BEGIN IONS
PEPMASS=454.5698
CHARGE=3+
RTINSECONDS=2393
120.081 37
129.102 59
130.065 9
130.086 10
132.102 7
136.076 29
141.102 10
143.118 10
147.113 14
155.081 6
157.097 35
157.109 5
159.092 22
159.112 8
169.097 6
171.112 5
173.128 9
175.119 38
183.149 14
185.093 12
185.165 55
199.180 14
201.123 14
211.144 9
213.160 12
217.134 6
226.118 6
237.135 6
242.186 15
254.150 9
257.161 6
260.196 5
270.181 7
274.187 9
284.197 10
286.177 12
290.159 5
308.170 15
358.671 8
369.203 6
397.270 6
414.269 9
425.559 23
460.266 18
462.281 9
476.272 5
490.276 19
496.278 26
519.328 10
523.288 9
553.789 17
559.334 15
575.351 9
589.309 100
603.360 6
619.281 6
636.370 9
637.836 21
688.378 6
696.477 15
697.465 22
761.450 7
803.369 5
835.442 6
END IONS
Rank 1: SPADRFEVWVR - confident
PTMs: none; Molecular formula: C62H92N18O17; Theoretical neutral mass: 1360.6888 Da; Bond coverage: 10 of 10; Protein match: Meprin A subunit alpha (Mep1a, P28825); Organism: Mus musculus; Specificity: one end was not made by the enzyme; Order taken from the database: none
Marked peaks: 120.081 = imm. F, 157.097 = a2, 157.109 = y1-H2O, 159.092 = imm. W, 175.119 = y1, 185.093 = b2, 257.161 = y2-NH3, 274.187 = y2, 425.559 = y10+++, 460.266 = y3, 496.278 = y7++, 553.789 = y8++, 559.334 = y4, 589.309 = y9++, 637.836 = y10++, 688.378 = y5, 803.369 = b7, 835.442 = y6

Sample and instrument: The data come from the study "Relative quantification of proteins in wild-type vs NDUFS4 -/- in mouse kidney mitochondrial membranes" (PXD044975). Organism: Mus musculus. Sample details: material: kidney mitochondrial membranes; genotype: wild type; health: healthy; time: age 4-5 weeks. enzyme=trypsin. Which instrument and fragmentation? Q Exactive HF and HCD.